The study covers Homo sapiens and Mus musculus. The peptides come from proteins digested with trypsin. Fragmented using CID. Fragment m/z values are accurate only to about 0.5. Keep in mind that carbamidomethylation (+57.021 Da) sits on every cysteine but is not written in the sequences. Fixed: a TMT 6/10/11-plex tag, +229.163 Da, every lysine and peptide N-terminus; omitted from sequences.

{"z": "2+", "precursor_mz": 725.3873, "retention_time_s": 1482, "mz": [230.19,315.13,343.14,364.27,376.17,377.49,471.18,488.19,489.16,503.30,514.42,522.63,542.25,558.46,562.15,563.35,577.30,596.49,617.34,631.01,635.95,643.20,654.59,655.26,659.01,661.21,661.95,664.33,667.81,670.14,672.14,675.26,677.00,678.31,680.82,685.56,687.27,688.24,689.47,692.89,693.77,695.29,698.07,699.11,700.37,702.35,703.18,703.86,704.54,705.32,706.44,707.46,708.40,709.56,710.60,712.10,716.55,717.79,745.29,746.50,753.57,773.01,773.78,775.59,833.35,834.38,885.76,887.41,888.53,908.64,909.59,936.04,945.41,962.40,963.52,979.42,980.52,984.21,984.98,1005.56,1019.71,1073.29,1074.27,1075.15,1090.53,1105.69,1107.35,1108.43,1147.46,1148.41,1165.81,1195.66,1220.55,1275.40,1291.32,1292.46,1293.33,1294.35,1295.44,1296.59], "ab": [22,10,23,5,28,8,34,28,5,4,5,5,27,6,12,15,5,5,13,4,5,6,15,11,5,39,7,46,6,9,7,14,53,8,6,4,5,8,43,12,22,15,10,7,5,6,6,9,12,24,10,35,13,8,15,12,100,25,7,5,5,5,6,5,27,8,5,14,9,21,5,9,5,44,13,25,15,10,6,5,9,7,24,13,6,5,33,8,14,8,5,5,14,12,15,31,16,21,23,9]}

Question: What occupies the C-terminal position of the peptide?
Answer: R, that is, arginine.

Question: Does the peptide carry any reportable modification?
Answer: No, none to report.

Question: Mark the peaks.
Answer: a1 at 315.13, b1 at 343.14, b2 at 471.18, y4 at 488.19, y4 M+1 at 489.16, b3 at 542.25, y5 at 617.34, b4-H2O at 687.27, b4-NH3 at 688.24, b4 at 705.32, b4 M+1 at 706.44, precursor-H2O²⁺ at 716.55, y6 at 745.29, b5 at 833.35, b5 M+1 at 834.38, b6-NH3 at 945.41, b6 at 962.40, b6 M+1 at 963.52, y8 at 979.42, y8 M+1 at 980.52, y9 at 1107.35, y9 M+1 at 1108.43, b8 at 1147.46, b8 M+1 at 1148.41

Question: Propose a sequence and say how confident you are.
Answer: LQAYQEGQQR 0.99